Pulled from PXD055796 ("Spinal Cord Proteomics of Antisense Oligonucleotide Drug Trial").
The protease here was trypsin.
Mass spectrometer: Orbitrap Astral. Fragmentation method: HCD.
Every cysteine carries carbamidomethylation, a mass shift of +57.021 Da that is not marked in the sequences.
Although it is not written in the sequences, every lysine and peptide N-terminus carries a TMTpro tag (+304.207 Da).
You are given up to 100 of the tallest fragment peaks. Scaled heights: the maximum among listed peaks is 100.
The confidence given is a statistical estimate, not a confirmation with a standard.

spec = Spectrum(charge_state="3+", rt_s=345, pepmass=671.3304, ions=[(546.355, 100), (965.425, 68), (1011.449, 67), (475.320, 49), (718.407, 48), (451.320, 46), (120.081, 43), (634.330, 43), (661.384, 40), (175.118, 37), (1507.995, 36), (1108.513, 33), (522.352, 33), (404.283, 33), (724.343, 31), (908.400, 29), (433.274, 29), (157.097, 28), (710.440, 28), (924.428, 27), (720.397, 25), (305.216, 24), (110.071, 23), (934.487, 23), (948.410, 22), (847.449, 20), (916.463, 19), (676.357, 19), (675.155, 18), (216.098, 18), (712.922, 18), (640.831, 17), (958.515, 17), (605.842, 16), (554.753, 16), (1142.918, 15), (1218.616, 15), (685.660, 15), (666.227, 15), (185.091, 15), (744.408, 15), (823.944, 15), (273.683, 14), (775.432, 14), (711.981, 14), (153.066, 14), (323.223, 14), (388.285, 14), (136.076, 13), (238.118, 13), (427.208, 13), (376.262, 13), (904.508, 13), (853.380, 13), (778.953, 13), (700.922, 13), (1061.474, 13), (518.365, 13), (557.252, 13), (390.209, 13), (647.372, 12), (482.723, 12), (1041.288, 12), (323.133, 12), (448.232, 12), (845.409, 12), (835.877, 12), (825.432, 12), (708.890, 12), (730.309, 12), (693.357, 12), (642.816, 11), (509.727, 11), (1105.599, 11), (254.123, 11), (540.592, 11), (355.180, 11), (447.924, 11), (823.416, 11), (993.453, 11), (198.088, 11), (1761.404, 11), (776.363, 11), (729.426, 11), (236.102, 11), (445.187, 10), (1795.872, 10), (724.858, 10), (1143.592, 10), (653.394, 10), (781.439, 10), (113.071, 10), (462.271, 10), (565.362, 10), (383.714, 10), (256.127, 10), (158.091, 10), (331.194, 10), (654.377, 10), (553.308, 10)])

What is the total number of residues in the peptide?
Its length is 16 residues.

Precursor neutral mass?
It comes to 2010.969 Da, via (m/z − 1.00728) × 3.

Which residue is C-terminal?
Arginine (R).

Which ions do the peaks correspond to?
120.08 imm. F; 158.09 y1-NH3; 175.12 y1; 305.22 tag ion; 390.21 y3; 433.27 b2; 445.19 IGNC internal; 518.37 a3; 546.36 b3; 634.33 y5; 661.38 b4; 718.41 b5; 776.36 y6-H2O; 847.45 b6; 908.40 y7; 916.46 b7-H2O; 934.49 b7; 948.41 y8-NH3; 965.43 y8; 1061.47 y9-NH3; 1218.62 b10

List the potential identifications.
AGIDGESIGNCPFSQR 99%

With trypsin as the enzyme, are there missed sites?
Zero.

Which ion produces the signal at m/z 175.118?
The identity of the m/z 175.118 peak is y1: the last residue (R), charge 1+.

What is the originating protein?
Chloride intracellular channel protein 5 (CLIC5, Q9NZA1), residues 181 to 196.